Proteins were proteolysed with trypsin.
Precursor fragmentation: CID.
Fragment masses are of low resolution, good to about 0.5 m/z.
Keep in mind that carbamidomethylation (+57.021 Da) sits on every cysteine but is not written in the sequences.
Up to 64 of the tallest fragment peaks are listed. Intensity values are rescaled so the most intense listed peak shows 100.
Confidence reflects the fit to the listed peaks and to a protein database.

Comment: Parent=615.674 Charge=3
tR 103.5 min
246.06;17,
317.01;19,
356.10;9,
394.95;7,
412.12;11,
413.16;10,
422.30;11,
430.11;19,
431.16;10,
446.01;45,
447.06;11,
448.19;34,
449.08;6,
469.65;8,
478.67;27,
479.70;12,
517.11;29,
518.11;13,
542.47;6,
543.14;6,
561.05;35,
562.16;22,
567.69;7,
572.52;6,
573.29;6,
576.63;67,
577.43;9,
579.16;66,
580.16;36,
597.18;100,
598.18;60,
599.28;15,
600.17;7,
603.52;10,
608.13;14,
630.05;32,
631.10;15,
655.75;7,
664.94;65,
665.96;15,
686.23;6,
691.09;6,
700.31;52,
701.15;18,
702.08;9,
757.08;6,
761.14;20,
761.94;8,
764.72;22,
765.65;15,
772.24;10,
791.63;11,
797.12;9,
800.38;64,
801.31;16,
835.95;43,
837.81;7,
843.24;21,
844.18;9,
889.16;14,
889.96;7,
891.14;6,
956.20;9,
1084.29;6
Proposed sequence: QAQFLLAAIQMIAEAAR (good)
Mods: none
Formula: C82H137N23O23S
Monoisotopic mass: 1843.9978 Da
Cleavages seen: 12 of 16
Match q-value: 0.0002
Measured neutral mass: 1844.000 Da
Annotated peaks: y2 at 246.06, y3 at 317.01, b8^2 at 422.30, y4 at 446.01, b9-H2O^2 at 469.65, b9^2 at 478.67, y5 at 517.11, y5 isotope at 518.11, b10^2 at 542.47, y11^2 at 572.52, b11^2 at 608.13, y6 at 630.05, y6 isotope at 631.10, b12-H2O^2 at 655.75, b12^2 at 664.94, y13^2 at 686.23, b13-H2O^2 at 691.09, b13^2 at 700.31, y7 at 761.14, y7 isotope at 761.94, b14^2 at 764.72, b7 at 772.24, b15^2 at 800.38, b16^2 at 835.95, b8 at 843.24, b8 isotope at 844.18, y8 at 889.16, y8 isotope at 889.96, b10 at 1084.29